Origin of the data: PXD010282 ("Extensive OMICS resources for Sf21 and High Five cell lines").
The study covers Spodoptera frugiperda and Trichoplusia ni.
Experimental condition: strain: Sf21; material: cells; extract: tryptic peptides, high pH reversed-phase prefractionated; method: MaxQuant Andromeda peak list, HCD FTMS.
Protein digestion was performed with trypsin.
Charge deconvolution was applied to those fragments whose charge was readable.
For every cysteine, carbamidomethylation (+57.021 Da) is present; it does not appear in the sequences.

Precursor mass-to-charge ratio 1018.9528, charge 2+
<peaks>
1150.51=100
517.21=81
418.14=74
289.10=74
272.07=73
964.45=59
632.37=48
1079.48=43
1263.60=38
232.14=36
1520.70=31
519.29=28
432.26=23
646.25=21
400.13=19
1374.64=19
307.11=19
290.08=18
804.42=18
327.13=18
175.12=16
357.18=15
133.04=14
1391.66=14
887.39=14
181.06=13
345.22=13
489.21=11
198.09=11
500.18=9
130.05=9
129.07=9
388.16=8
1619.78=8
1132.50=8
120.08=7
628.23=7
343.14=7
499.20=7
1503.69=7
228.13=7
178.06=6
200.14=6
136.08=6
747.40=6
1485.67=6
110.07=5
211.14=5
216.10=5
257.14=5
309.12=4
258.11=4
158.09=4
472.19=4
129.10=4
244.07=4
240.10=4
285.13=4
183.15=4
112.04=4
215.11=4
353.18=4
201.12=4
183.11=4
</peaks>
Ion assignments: y1 175.12, y2 232.14, y3 345.22, y4 432.26, y5 519.29, y6 632.37, y7 747.40, y8 804.42, y9 964.45, y10 1079.48, y11 1150.51, y12 1263.60, y13 1391.66, y14 1520.70, y15 1619.78, b1 130.05, b2 290.08, b3 418.14, b4 517.21, b5 646.25, b7 887.39, y1-NH3 158.09, y2-NH3 215.11, y11-H2O 1132.50, y13-NH3 1374.64, b2-H2O 272.07, b3-H2O 400.13, b4-H2O 499.20, b4-NH3 500.18, a4 489.21, int. LS-H2O 183.11, int. QV-CO 200.14, int. LS 201.12, int. QV 228.13, int. EQ-H2O 240.10, int. EQ 258.11, int. CQ 289.10, int. QVE 357.18, int. CQV 388.16, imm C(cam) 133.04
Top hit: (ac)-SCQVEQIADCGDLSSLGR 0.99
PTMs: acetylation on the N-terminus
Elemental formula: C80H133N25O33S2
Bond coverage: 17 of 17
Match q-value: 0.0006
Source protein: Rab3 GTPase-activating protein regulatory subunit isoform X1 (LOC118281585, A0A9R0EU52)
Precursor neutral mass: 2035.891 Da
Order not fixed by the main ion series: none